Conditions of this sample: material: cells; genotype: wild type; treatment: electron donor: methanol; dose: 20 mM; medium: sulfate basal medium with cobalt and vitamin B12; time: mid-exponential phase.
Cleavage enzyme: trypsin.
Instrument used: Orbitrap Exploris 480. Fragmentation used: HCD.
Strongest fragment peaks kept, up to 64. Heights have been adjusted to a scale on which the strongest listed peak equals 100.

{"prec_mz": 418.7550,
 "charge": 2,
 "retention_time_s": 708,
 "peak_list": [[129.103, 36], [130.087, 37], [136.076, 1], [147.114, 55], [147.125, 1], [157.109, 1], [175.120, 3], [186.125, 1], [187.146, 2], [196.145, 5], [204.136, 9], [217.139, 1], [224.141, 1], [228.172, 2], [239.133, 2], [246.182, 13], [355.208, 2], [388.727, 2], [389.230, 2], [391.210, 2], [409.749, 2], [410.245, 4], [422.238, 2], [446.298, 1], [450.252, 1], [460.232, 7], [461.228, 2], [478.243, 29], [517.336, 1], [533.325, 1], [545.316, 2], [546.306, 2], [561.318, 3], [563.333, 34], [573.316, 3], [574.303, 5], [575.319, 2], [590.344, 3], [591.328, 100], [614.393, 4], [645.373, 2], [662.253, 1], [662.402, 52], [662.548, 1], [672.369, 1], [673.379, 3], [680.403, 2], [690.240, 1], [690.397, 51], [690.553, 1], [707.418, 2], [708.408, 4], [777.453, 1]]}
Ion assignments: 147.114 -> y1; 246.182 -> y2; 446.298 -> y4; 517.336 -> y5; 680.403 -> y6; 391.210 -> b3; 478.243 -> b4; 591.328 -> b5; 690.397 -> b6; 129.103 -> y1-H2O; 130.087 -> y1-NH3; 228.172 -> y2-H2O; 460.232 -> b4-H2O; 573.316 -> b5-H2O; 574.303 -> b5-NH3; 450.252 -> a4; 563.333 -> a5; 662.402 -> a6; 409.749 -> precursor-H2O++; 410.245 -> precursor-NH3++; 136.076 -> imm(Y)
Hits:
1. RYASLVK, probability 99%
Modified residues: none
Monoisotopic mass: 835.4916 Da
Share of listed intensity explained: 86%
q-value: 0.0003
Source protein: Dihydroxy-acid dehydratase (ilvD, A0A4P6HF65)
Neutral mass: 835.495 Da
Order taken from the database: none